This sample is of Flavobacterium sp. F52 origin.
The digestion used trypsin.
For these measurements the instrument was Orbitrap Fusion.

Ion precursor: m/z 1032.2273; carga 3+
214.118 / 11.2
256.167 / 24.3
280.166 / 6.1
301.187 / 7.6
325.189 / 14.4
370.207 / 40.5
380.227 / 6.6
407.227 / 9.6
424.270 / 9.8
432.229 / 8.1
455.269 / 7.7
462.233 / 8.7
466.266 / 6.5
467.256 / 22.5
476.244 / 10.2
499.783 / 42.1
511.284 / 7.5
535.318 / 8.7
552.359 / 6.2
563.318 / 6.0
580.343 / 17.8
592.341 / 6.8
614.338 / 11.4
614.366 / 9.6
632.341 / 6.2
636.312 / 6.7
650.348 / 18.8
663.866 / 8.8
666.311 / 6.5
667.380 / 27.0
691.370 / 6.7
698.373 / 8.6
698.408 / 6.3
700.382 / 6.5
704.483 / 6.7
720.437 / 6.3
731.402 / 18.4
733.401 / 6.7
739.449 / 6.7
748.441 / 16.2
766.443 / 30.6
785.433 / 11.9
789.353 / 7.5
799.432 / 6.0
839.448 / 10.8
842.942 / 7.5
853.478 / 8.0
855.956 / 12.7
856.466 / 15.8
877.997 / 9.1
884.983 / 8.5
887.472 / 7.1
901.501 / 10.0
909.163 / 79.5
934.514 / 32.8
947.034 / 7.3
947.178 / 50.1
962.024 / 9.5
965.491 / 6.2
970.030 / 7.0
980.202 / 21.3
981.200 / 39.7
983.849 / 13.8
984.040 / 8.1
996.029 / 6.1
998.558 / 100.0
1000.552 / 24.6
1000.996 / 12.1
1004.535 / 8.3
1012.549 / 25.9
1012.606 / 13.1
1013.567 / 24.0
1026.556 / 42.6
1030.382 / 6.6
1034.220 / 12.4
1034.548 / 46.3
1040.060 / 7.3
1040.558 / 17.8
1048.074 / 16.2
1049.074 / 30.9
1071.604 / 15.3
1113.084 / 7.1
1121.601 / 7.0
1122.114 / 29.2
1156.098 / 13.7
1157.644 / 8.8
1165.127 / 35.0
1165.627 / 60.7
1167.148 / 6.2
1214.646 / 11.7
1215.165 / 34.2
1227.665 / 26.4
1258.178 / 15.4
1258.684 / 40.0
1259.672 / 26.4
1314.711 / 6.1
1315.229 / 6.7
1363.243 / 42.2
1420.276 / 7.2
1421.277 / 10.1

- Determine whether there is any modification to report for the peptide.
  Negative.

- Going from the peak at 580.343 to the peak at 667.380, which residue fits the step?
  Subtraction gives 87.037, which matches the residue mass of serine (S) (87.032).

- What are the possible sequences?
  GVVNPISVSFAGVDANKIVASAPGLSSAGKPGK
P(correct): 0.99

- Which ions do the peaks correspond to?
  - 301.187: y3+
- 731.402: y8+
- 901.501: y10+
- 998.558: y11+
- 499.783: y11++
- 614.338: y14++
- 663.866: y15++
- 984.040: y21++
- 1012.549: y22++
- 1048.074: y23++
- 1121.601: y24++
- 1165.127: y25++
- 1214.646: y26++
- 1258.178: y27++
- 1314.711: y28++
- 1363.243: y29++
- 1420.276: y30++
- 947.178: y30+++
- 980.202: y31+++
- 256.167: b3+
- 370.207: b4+
- 467.256: b5+
- 580.343: b6+
- 667.380: b7+
- 766.443: b8+
- 853.478: b9+
- 1000.552: b10+
- 1071.604: b11+
- 1227.665: b13+
- 884.983: b18++
- 934.514: b19++
- 970.030: b20++
- 1013.567: b21++
- 1049.074: b22++
- 1113.084: y24-NH3++
- 563.318: b6-NH3+
- 650.348: b7-NH3+
- 748.441: b8-H2O+
- 1004.535: b21-H2O++
- 1040.060: b22-H2O++
- 1040.558: b22-NH3++
- 1026.556: p-NH3+++
- 214.118: int VN
- 1165.627: y25++ isotope
- 1258.684: y27++ isotope